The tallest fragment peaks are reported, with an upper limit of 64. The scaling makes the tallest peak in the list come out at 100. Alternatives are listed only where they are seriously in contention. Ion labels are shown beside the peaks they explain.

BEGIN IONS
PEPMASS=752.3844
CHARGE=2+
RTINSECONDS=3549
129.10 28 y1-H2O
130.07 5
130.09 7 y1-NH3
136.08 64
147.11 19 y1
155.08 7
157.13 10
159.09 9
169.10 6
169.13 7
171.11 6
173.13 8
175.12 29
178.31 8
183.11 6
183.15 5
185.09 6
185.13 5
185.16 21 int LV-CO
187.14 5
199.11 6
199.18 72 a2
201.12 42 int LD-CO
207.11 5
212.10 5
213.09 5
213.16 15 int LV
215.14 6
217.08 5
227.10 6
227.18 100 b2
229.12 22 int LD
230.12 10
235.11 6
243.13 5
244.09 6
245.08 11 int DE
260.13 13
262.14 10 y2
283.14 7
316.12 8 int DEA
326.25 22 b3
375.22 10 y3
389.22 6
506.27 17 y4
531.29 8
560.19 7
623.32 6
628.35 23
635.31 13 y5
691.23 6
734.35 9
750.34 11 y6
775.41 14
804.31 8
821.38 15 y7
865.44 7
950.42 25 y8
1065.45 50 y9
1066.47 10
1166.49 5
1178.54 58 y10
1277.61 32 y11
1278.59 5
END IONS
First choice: LLVLDEADEMLN[Deamidated]K, 99%
PTMs: deamidation on N12
Precursor mass error: +0.3 ppm
Intensity explained: 61%
Bond coverage: 11 of 12
Measured neutral mass: 1502.754 Da
Order taken from the database: none

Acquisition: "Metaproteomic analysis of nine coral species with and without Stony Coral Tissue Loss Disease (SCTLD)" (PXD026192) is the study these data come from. Coral skeleton with tissue was lysed in 5% SDS by brushing and tip sonication, then reduced (DTT), alkylated (CAA) and trypsin-digested on micro S-traps; label-free bottom-up LC-MS/MS on an Orbitrap Fusion Lumos. Sample details: organism: Pseudodiploria clivosa; material: coral nubbin (tissue with skeleton). The digesting enzyme was trypsin. The instrument in this experiment was Orbitrap Fusion Lumos.